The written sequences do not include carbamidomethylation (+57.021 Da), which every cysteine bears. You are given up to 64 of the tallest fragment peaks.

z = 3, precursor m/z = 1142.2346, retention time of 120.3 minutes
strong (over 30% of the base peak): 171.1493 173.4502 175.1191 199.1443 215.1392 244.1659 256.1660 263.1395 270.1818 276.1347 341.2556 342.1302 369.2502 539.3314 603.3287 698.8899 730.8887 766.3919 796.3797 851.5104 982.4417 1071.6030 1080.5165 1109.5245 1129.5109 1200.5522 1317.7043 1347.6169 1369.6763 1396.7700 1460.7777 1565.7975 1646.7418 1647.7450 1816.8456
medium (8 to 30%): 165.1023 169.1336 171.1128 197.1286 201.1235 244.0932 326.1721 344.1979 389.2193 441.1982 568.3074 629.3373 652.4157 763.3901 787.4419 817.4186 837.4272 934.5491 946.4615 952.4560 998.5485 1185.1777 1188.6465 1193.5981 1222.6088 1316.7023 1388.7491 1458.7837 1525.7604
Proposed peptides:
1. VVAMDLHADQIQGFFDIPLDHM[Oxidation]QALPLM[Oxidation]AR 90%
Monoisotopic mass: 3423.6778 Da; Mass error: +1.2 ppm; Explained intensity: 30%; Bonds covered: 12 of 29; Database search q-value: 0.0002; Source protein: Ribose-phosphate pyrophosphokinase (prs, Q8RHM2); Position in protein: 127-156; Order taken from the database: M4-L6, Q12-F14, F15-Q23, A24-L25, P26-A29
What each peak is: 171.1493 = a2, 175.1191 = y1, 199.1443 = b2, 270.1818 = b3, 326.1721 = internal-DIP, 539.3314 = y5-CH4SO, 603.3287 = y5, 629.3373 = b6, 652.4157 = y6-CH4SO, 766.3919 = b7, 787.4419 = y7, 837.4272 = b8, 851.5104 = y8-CH4SO, 952.4560 = b9, 998.5485 = y9-CH4SO, 1080.5165 = b10, 1193.5981 = b11, 1460.7777 = y13-CH4SO, 1525.7604 = b14

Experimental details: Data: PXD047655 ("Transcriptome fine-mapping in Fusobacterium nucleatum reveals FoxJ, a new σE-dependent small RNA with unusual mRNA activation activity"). In terms of species, the sample is from Fusobacterium nucleatum subsp. nucleatum ATCC 23726. Sample details: strain: ATCC 23726; material: cells; genome: NZ_CP028109.1. Digestion: trypsin. Mass spectrometer: Orbitrap Fusion. Fragmentation method: HCD.